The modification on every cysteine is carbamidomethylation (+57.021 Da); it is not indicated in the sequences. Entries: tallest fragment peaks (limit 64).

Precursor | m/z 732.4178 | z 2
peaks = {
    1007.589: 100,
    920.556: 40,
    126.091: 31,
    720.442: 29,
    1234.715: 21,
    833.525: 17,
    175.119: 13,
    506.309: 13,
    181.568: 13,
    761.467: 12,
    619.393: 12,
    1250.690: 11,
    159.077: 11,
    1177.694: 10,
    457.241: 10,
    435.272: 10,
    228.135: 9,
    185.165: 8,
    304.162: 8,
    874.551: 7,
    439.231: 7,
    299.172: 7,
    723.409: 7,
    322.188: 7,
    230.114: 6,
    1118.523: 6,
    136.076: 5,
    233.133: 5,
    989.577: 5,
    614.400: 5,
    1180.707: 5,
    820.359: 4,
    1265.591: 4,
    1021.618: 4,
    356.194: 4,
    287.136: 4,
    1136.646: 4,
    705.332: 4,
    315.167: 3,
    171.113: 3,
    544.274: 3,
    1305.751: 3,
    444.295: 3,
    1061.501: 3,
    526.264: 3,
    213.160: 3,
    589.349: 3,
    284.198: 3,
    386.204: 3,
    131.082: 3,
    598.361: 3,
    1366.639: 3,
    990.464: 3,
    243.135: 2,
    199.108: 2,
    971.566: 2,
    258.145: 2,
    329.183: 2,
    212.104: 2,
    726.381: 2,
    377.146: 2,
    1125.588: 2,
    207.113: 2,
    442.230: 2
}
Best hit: TGAGK[+42.0106]SSLTLALFR, firm
PTMs: acetylation on K5
Share of listed intensity explained: 73%
Bonds covered: 12 of 13
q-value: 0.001
Labelled peaks: 175.119 [y1], 322.188 [y2], 435.272 [y3], 506.309 [y4], 619.393 [y5], 720.442 [y6], 833.525 [y7], 920.556 [y8], 1007.589 [y9], 1177.694 [y10], 589.349 [y10^2+], 1234.715 [y11], 1305.751 [y12], 159.077 [b2], 230.114 [b3], 287.136 [b4], 457.241 [b5], 544.274 [b6], 989.577 [y9-H2O], 212.104 [b3-H2O], 439.231 [b5-H2O], 526.264 [b6-H2O], 726.381 [b8-H2O], 131.082 [a2], 723.409 [precursor-H2O^2+], 228.135 [GK[+42.0106] internal], 258.145 [K[+42.0106]S internal], 299.172 [AGK[+42.0106] internal], 315.167 [GK[+42.0106]S internal], 356.194 [GAGK[+42.0106] internal], 386.204 [AGK[+42.0106]S internal], 126.091 [Imm-K(ac)-NH3]

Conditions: Sample organism: Saccharomyces cerevisiae. Conditions of this sample: material: cells; medium: medium lacking leucine and uracil. Enzyme: trypsin. Mass spectrometer Orbitrap Eclipse, fragmentation HCD.